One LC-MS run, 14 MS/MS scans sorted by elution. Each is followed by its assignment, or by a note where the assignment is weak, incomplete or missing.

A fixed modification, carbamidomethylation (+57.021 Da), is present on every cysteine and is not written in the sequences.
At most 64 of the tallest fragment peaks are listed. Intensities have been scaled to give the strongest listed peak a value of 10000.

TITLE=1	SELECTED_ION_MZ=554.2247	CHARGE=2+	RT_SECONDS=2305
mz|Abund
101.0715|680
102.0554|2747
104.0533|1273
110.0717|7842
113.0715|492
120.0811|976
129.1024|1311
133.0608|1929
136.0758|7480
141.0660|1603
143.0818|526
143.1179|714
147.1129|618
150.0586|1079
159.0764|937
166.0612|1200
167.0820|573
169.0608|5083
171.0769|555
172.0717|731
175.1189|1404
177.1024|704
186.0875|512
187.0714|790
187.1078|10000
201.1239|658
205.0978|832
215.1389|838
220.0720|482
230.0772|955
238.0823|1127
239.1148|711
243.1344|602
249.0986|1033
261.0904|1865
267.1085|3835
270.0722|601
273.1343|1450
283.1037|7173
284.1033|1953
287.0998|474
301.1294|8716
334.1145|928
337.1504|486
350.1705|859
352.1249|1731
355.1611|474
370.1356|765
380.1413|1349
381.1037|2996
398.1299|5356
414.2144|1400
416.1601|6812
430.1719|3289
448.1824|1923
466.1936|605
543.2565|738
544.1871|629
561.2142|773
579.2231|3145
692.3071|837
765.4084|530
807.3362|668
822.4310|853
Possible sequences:
* EGNDLYHEM 99%
Chemical formula: C46H66N12O18S
Mass error: +0.9 ppm
Measured neutral mass: 1106.435 Da
Cleavage: one end was not made by the enzyme
Assignments: 150.0586: y1, 416.1601: y3, 579.2231: y4, 692.3071: y5, 807.3362: y6, 187.0714: b2, 261.0904: y2-18, 561.2142: y4-18, 169.0608: b2-18, 283.1037: b3-18, 398.1299: b4-18, 102.0554: a1, 159.0764: a2, 172.0717: int. GN, 230.0772: int. ND, 239.1148: int. HE-28, 249.0986: int. HE-18, 267.1085: int. HE, 273.1343: int. YH-28, 287.0998: int. GND, 301.1294: int. YH, 414.2144: int. LYH, 430.1719: int. YHE, 543.2565: int. LYHE, 104.0533: imm. M, 110.0717: imm. H, 136.0758: imm. Y

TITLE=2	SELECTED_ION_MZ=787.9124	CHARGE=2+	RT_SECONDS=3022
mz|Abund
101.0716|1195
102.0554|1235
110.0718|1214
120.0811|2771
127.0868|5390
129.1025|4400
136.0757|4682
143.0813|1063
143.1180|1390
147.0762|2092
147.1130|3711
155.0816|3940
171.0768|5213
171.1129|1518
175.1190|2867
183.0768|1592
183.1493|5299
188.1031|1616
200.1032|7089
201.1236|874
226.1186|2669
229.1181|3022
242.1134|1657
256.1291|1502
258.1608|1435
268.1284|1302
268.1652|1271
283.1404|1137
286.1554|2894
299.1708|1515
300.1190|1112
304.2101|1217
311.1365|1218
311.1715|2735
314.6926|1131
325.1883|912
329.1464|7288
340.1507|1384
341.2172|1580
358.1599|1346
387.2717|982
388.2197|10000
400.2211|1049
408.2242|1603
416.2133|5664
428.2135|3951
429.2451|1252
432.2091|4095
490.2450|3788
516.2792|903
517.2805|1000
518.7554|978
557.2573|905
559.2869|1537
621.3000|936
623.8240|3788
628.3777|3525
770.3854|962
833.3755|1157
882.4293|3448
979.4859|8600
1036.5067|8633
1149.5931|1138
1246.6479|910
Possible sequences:
* GLTGPIGPP[+15.9949]GPAGAPGDK 20%
* GLTGPIGPPGPAGAP[+15.9949]GDK 20%
These differ only in where the modification sits.
Measured neutral mass: 1573.810 Da
Assignments (top candidate): 147.1130: y1, 416.2133: y4, 882.4293: y10, 979.4859: y11, 490.2450: y11^2, 1036.5067: y12, 518.7554: y12^2, 1149.5931: y13, 1246.6479: y14, 623.8240: y14^2, 171.1129: b2, 129.1025: y1-18, 311.1715: b4-18, 408.2242: b5-18, 143.1180: a2, 200.1032: int. AGA, 226.1186: int. GPA, 256.1291: int. TGP, 268.1284: int. GPP[+15.9949], 268.1652: int. GPI, 283.1404: int. GPAG, 325.1883: int. GPIG

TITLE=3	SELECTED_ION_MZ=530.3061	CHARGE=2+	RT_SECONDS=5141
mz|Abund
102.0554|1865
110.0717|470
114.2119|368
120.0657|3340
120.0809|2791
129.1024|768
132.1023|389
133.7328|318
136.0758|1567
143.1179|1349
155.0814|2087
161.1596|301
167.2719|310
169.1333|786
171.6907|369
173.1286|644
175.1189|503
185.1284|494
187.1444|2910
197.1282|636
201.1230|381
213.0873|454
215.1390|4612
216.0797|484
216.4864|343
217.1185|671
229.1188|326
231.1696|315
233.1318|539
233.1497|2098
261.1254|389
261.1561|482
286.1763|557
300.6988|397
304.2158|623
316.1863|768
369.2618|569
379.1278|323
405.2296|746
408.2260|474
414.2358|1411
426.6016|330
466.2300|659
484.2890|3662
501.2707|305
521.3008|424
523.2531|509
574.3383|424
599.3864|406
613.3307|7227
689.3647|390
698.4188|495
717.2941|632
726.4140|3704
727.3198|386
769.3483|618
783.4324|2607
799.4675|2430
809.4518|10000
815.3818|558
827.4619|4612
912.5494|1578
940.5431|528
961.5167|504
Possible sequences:
* RVLDELTLT 99%
Chemical formula: C46H82N12O16
Mass error: +0.4 ppm
Measured neutral mass: 1058.598 Da
Cleavage: one end was not made by the enzyme
Assignments: 120.0657: y1, 233.1497: y2, 369.2618: b3, 484.2890: b4, 613.3307: b5, 726.4140: b6, 827.4619: b7, 414.2358: b7^2, 940.5431: b8, 102.0554: y1-18, 215.1390: y2-18, 316.1863: y3-18, 809.4518: b7-18, 405.2296: b7-18^2, 698.4188: a6, 799.4675: a7, 912.5494: a8, 521.3008: parent-18^2, 201.1230: int. LD-28, 229.1188: int. LD

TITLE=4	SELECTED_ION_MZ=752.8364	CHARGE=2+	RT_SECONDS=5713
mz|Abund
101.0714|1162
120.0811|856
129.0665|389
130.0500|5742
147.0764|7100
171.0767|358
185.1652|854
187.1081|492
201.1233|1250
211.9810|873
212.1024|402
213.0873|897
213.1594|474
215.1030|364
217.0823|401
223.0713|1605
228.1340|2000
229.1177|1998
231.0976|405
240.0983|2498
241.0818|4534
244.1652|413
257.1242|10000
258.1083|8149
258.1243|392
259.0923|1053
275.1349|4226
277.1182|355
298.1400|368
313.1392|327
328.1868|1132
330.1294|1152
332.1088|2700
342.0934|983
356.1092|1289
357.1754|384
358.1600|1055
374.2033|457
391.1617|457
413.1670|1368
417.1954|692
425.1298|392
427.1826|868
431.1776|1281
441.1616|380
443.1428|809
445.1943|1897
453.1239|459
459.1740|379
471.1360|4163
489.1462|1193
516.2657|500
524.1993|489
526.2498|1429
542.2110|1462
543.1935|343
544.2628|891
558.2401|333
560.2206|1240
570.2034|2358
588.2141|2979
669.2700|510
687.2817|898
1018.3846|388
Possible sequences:
* EEDDVVSEDLVQQ 99%
Chemical formula: C61H97N15O29
Mass error: +0.4 ppm
Measured neutral mass: 1503.658 Da
Cleavage: one end was not made by the enzyme
Assignments: 147.0764: y1, 275.1349: y2, 374.2033: y3, 259.0923: b2, 489.1462: b4, 588.2141: b5, 687.2817: b6, 1018.3846: b9, 129.0665: y1-18, 130.0500: y1-17, 257.1242: y2-18, 258.1083: y2-17, 357.1754: y3-17, 241.0818: b2-18, 356.1092: b3-18, 471.1360: b4-18, 570.2034: b5-18, 669.2700: b6-18, 231.0976: a2, 560.2206: a5, 185.1652: int. LV-28, 187.1081: int. VS, 201.1233: int. DL-28, 213.1594: int. LV, 215.1030: int. DV, 217.0823: int. SE, 228.1340: int. VQ, 229.1177: int. DL, 328.1868: int. DLV, 330.1294: int. DDV, 332.1088: int. SED, 358.1600: int. EDL, 431.1776: int. VSED, 445.1943: int. SEDL, 459.1740: int. EDDV, 101.0714: imm. Q

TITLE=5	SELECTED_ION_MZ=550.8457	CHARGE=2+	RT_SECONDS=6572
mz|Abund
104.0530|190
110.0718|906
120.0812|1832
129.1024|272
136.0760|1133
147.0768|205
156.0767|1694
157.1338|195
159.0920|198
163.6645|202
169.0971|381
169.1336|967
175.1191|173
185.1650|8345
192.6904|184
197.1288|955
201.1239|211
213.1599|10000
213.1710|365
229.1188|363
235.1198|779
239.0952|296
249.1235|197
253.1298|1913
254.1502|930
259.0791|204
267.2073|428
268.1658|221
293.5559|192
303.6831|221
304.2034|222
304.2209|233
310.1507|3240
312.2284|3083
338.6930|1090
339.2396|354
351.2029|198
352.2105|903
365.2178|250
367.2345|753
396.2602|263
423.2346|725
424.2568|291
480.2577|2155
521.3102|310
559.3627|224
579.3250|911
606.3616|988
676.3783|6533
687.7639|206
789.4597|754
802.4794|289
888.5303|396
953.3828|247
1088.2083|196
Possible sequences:
* VIVIPVGIGPH 99%
Chemical formula: C53H89N13O12
Mass error: +1.3 ppm
Measured neutral mass: 1099.677 Da
Cleavage: one end was not made by the enzyme
Assignments: 156.0767: y1, 253.1298: y2, 310.1507: y3, 423.2346: y4, 480.2577: y5, 579.3250: y6, 676.3783: y7, 338.6930: y7^2, 789.4597: y8, 888.5303: y9, 213.1599: b2, 312.2284: b3, 235.1198: y2-18, 185.1650: a2, 169.1336: int. PV-28, 197.1288: int. PV, 254.1502: int. PVG, 268.1658: int. IGP, 367.2345: int. IPVG, 424.2568: int. PVGIG, 521.3102: int. PVGIGP, 110.0718: imm. H

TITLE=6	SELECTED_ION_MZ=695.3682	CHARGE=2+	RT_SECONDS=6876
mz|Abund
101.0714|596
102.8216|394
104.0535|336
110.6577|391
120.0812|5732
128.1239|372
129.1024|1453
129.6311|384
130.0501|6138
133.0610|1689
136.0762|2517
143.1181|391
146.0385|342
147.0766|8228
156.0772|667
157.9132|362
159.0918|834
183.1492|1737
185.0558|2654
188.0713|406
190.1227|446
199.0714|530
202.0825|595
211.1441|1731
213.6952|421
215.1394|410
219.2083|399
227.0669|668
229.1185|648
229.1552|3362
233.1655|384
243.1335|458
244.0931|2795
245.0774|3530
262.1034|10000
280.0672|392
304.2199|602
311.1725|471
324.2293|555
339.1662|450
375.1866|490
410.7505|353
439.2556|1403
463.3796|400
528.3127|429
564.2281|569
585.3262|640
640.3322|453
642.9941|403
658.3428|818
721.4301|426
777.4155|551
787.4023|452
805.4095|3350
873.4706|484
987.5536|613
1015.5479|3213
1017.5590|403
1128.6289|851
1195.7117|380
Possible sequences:
* KLGTEEFPLIDQ 85%
Chemical formula: C63H100N14O21
Mass error: +2.2 ppm
Measured neutral mass: 1388.722 Da
Cleavage: one end was not made by the enzyme
Assignments: 147.0766: y1, 262.1034: y2, 375.1866: y3, 585.3262: y5, 658.3428: b6, 805.4095: b7, 1015.5479: b9, 1128.6289: b10, 130.0501: y1-17, 244.0931: y2-18, 245.0774: y2-17, 640.3322: b6-18, 787.4023: b7-18, 777.4155: a7, 987.5536: a9, 183.1492: int. PL-28, 211.1441: int. PL, 229.1185: int. ID, 324.2293: int. PLI, 439.2556: int. PLID, 101.0714: imm. Q, 120.0812: imm. F

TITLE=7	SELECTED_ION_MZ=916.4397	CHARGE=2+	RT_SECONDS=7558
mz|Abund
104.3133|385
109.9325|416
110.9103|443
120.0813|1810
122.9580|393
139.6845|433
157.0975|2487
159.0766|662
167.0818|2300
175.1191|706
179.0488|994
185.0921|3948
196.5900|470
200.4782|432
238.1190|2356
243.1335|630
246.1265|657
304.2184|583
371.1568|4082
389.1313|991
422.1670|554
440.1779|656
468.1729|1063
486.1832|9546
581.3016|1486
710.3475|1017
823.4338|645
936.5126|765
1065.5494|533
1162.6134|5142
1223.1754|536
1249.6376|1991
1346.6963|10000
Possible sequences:
* PSADDPSPELLEFTSAR 99%
Chemical formula: C79H122N20O30
Mass error: +0.7 ppm
Measured neutral mass: 1830.865 Da
Assignments: 175.1191: y1, 581.3016: y5, 710.3475: y6, 823.4338: y7, 936.5126: y8, 1065.5494: y9, 1162.6134: y10, 1249.6376: y11, 1346.6963: y12, 185.0921: b2, 371.1568: b4, 486.1832: b5, 167.0818: b2-18, 238.1190: b3-18, 468.1729: b5-18, 157.0975: a2, 159.0766: int. SA, 243.1335: int. EL, 389.1313: int. SADD, 120.0813: imm. F

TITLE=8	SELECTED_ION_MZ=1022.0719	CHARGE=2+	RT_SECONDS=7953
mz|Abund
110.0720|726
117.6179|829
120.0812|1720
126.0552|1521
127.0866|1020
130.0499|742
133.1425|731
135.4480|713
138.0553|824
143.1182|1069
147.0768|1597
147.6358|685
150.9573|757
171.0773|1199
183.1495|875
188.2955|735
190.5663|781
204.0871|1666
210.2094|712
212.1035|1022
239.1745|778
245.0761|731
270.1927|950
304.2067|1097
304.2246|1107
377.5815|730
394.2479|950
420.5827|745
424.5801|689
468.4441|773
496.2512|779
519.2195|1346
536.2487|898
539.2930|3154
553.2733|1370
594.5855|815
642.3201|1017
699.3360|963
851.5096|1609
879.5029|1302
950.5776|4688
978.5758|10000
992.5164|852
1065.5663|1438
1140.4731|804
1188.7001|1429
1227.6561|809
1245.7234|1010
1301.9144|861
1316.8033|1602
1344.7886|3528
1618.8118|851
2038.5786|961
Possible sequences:
* RLPGDIQVVPIGVGPNANVQ 90%
Chemical formula: C90H151N27O27
Mass error: +1.0 ppm
Measured neutral mass: 2042.129 Da
Cleavage: one end was not made by the enzyme
Assignments: 147.0768: y1, 642.3201: y6, 699.3360: y7, 1065.5663: y11, 270.1927: b2, 539.2930: b5, 879.5029: b8, 978.5758: b9, 1188.7001: b11, 1245.7234: b12, 1344.7886: b13, 130.0499: y1-17, 851.5096: a8, 950.5776: a9, 1316.8033: a13, 496.2512: int. PNANV

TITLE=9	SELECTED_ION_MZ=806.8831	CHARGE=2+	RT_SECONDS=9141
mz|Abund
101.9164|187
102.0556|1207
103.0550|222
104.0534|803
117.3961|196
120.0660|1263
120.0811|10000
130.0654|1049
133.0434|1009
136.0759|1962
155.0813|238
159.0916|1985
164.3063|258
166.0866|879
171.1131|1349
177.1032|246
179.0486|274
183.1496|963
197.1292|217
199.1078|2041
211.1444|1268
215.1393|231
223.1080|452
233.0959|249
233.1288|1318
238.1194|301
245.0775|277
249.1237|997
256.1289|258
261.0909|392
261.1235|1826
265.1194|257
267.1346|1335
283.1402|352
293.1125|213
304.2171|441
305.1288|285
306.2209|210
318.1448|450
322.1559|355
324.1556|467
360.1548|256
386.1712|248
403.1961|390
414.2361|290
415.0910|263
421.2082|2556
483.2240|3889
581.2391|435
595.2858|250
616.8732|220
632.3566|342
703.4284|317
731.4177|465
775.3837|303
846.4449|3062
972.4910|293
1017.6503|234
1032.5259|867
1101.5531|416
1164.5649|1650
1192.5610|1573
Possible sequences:
* RSIQFVDWCPTGF 99%
Chemical formula: C74H105N19O20S
Mass error: +0.8 ppm
Measured neutral mass: 1611.752 Da
Cleavage: one end was not made by the enzyme
Assignments: 166.0866: y1, 223.1080: y2, 324.1556: y3, 421.2082: y4, 581.2391: y5, 632.3566: b5, 731.4177: b6, 846.4449: b7, 1032.5259: b8, 1192.5610: b9, 403.1961: y4-18, 703.4284: a6, 1164.5649: a9, 171.1131: int. PT-28, 199.1078: int. PT, 238.1194: int. PTG-18, 256.1289: int. PTG, 120.0811: imm. F, 133.0434: imm. C(cam), 159.0916: imm. W

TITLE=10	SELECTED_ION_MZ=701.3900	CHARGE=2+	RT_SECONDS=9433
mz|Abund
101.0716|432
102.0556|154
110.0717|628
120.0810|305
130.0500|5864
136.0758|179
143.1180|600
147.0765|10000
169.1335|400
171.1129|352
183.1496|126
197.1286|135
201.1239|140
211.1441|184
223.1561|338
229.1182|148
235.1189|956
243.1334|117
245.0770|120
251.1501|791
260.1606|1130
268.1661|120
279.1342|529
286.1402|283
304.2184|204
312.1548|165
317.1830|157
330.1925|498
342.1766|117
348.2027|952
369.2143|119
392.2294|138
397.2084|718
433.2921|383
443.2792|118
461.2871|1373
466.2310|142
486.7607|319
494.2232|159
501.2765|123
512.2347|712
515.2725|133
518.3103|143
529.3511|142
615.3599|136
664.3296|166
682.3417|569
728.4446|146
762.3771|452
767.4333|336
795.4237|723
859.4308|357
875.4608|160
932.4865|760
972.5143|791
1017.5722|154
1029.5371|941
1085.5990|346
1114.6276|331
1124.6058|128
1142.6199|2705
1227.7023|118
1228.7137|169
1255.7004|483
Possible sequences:
* LPHLPGLEDLGIQ 99%
Chemical formula: C64H104N16O19
Mass error: -0.7 ppm
Measured neutral mass: 1400.765 Da
Cleavage: one end was not made by the enzyme
Assignments: 147.0765: y1, 260.1606: y2, 317.1830: y3, 211.1441: b2, 348.2027: b3, 461.2871: b4, 615.3599: b6, 728.4446: b7, 972.5143: b9, 486.7607: b9^2, 1085.5990: b10, 1142.6199: b11, 1255.7004: b12, 130.0500: y1-17, 243.1334: y2-17, 330.1925: b3-18, 443.2792: b4-18, 1124.6058: b11-18, 183.1496: a2, 433.2921: a4, 1114.6276: a11, 1227.7023: a12, 143.1180: int. GL-28, 171.1129: int. GL, 201.1239: int. DL-28, 223.1561: int. HL-28, 229.1182: int. DL, 235.1189: int. PH, 245.0770: int. ED, 251.1501: int. HL, 268.1661: int. LPG, 286.1402: int. DLG, 397.2084: int. PGLE, 512.2347: int. PGLED, 101.0716: imm. Q, 102.0556: imm. E, 110.0717: imm. H, 1228.7137: a12 isotope

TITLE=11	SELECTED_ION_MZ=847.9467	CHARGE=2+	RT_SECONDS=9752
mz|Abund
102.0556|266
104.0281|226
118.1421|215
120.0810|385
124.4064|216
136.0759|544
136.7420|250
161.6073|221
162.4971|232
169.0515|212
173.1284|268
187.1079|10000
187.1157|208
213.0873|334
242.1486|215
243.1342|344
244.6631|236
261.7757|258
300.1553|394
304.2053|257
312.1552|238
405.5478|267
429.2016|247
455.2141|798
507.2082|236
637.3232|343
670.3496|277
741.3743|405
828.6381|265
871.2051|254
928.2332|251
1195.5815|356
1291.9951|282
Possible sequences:
* LEGELQAPDLELSLPA 90%
Chemical formula: C75H123N17O27
Mass error: +0.8 ppm
Measured neutral mass: 1693.879 Da
Cleavage: one end was not made by the enzyme
Assignments: 187.1079: y2, 243.1342: b2, 300.1553: b3, 429.2016: b4, 670.3496: b6, 741.3743: b7, 1195.5815: b11, 213.0873: int. PD, 242.1486: int. LQ, 455.2141: int. PDLE, 102.0556: imm. E

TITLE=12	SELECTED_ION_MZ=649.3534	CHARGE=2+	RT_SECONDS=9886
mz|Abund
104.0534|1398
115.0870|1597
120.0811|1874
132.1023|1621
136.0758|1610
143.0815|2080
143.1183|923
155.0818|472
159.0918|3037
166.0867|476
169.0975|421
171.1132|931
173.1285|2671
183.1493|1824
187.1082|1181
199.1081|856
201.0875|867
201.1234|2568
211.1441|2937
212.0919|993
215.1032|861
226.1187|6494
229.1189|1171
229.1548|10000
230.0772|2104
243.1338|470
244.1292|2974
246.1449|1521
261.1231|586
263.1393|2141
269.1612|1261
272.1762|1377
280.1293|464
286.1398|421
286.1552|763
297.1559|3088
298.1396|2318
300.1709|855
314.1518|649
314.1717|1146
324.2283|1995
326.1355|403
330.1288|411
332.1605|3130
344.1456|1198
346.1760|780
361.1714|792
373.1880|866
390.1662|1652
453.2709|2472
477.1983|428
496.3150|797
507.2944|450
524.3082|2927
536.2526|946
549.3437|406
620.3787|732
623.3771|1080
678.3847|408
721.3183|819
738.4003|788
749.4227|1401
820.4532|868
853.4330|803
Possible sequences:
* AATAPLLEAVDNL 85%
Chemical formula: C57H96N14O20
Mass error: -0.2 ppm
Measured neutral mass: 1296.692 Da
Cleavage: one end was not made by the enzyme
Assignments: 132.1023: y1, 246.1449: y2, 361.1714: y3, 143.0815: b2, 244.1292: b3, 229.1189: y2-17, 344.1456: y3-17, 226.1187: b3-18, 297.1559: b4-18, 507.2944: b6-18, 620.3787: b7-18, 749.4227: b8-18, 820.4532: b9-18, 115.0870: a2, 286.1398: int. AVD, 314.1717: int. LEA, 324.2283: int. PLL, 453.2709: int. PLLE, 524.3082: int. PLLEA, 623.3771: int. PLLEAV

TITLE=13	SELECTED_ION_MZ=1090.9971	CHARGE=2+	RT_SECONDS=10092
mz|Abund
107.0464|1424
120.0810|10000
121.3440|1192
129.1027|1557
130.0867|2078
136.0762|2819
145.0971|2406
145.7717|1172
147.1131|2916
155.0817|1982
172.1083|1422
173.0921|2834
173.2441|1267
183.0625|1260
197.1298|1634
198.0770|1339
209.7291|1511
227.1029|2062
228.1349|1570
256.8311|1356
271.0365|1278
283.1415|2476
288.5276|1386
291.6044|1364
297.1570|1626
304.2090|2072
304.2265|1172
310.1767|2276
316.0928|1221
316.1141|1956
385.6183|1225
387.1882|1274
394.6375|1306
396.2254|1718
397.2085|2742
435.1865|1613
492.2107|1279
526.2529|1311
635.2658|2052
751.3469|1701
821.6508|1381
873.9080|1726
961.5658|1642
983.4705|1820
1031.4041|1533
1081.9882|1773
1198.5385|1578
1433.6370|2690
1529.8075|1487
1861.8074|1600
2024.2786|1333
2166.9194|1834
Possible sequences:
* TAFDEAIAELDTLNEESYK, carrying a sodium ion in place of a proton (+21.982 Da) at an undetermined site 90%
Measured neutral mass: 2179.980 Da
Assignments: 147.1131: y1, 310.1767: y2, 397.2085: y3, 526.2529: y4, 983.4705: y8, 1433.6370: y12, 873.9080: y15^2, 173.0921: b2, 435.1865: b4, 635.2658: b6, 1198.5385: b11, 129.1027: y1-18, 130.0867: y1-17, 155.0817: b2-18, 145.0971: a2, 1081.9882: parent-18^2, 228.1349: int. LN, 316.1141: int. DEA, 120.0810: imm. F, 136.0762: imm. Y

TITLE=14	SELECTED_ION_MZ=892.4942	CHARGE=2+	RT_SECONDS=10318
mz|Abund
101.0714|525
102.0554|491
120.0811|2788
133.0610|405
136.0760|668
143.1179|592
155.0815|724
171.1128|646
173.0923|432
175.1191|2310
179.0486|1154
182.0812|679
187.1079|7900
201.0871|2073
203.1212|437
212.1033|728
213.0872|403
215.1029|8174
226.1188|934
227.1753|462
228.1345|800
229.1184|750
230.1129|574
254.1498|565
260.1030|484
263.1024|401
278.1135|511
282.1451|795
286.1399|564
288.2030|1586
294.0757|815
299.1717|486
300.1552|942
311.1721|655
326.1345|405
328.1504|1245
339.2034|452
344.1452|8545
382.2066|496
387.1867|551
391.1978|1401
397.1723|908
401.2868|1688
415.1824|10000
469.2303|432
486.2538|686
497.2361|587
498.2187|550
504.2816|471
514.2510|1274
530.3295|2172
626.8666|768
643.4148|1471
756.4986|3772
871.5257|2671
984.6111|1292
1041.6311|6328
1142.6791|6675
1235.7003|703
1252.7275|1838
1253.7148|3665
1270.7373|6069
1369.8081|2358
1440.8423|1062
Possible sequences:
* DVEAVQTGLDLLEILR 99%
Chemical formula: C78H134N20O27
Mass error: +0.6 ppm
Measured neutral mass: 1782.974 Da
Cleavage: one end was not made by the enzyme
Assignments: 175.1191: y1, 288.2030: y2, 401.2868: y3, 530.3295: y4, 643.4148: y5, 756.4986: y6, 871.5257: y7, 984.6111: y8, 1041.6311: y9, 1142.6791: y10, 1270.7373: y11, 1369.8081: y12, 1440.8423: y13, 215.1029: b2, 344.1452: b3, 415.1824: b4, 514.2510: b5, 1252.7275: y11-18, 1253.7148: y11-17, 626.8666: y11-18^2, 326.1345: b3-18, 397.1723: b4-18, 187.1079: a2, 387.1867: a4, 486.2538: a5, 143.1179: int. AV-28, 171.1128: int. AV, 173.0923: int. EA-28, 201.0871: int. EA, 212.1033: int. QT-18, 227.1753: int. LL, 228.1345: int. VQ, 229.1184: int. VE, 230.1129: int. QT, 282.1451: int. VEA-18, 286.1399: int. GLD, 299.1717: int. AVQ, 300.1552: int. VEA, 101.0714: imm. Q, 102.0554: imm. E

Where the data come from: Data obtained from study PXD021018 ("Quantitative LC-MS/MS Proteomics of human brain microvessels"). Organism of origin: Homo sapiens. Experimental condition: material: brain microvessels; extract: tryptic peptides (FASP). Digest: trypsin. Fragmentation was carried out by HCD, with Q Exactive HF as the instrument.